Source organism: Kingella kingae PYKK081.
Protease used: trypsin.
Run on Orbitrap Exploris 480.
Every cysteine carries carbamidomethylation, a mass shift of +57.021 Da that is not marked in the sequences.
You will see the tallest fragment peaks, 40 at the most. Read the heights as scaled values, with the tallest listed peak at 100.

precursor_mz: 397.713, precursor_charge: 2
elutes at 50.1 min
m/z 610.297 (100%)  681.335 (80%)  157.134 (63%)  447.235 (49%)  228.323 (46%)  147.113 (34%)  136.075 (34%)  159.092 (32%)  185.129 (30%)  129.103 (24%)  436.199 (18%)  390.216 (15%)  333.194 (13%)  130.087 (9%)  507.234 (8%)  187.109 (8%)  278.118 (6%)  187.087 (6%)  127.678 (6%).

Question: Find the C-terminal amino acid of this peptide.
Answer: Lysine (K)

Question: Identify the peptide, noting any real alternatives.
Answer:
  LAYGGWK: very strong

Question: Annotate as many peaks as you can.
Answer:
| m/z | ion |
|---|---|
| 129.103 | y1-H2O |
| 130.087 | y1-NH3 |
| 136.075 | immonium Y |
| 147.113 | y1 |
| 157.134 | a2 |
| 159.092 | immonium W |
| 185.129 | b2 |
| 333.194 | y2 |
| 390.216 | y3 |
| 447.235 | y4 |
| 610.297 | y5 |
| 681.335 | y6 |

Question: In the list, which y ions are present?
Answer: y1, y2, y3, y4, y5 and y6.